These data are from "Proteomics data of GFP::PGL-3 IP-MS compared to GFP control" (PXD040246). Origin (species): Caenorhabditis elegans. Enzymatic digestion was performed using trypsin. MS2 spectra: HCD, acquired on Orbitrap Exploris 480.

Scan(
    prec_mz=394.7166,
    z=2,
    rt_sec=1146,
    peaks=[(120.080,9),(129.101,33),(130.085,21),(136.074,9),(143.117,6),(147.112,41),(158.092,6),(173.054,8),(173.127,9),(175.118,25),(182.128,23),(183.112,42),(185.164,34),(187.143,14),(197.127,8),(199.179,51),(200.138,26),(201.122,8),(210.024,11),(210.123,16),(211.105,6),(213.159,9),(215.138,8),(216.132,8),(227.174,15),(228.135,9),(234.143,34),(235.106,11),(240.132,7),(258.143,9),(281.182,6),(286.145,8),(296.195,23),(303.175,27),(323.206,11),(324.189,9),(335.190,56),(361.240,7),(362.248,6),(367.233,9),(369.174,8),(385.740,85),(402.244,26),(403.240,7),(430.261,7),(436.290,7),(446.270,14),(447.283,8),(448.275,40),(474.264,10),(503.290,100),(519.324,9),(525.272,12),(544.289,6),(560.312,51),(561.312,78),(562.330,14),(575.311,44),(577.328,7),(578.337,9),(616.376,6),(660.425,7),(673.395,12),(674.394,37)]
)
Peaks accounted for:
y1 175.118
y3 303.175
y4 402.244
y5 503.290
y6 616.376
y7 673.395
b2 173.054
y1-17 158.092
y3-17 286.145
b4-18 369.174
a3 258.143
Possible identities:
1. N[Deamidated]GITVAGR - fairly high
2. DGLERAK - very low
Another sequence also explains some of the peaks.
Modified residues: deamidation on N1 | Monoisotopic mass: 787.4188 Da | Error: -0.2 ppm | Matched intensity: 18% | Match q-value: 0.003 | Source protein: RNA-directed RNA polymerase (ego-1, G5EBQ3) | Taxon: Caenorhabditis elegans | Observed mass: 787.419 Da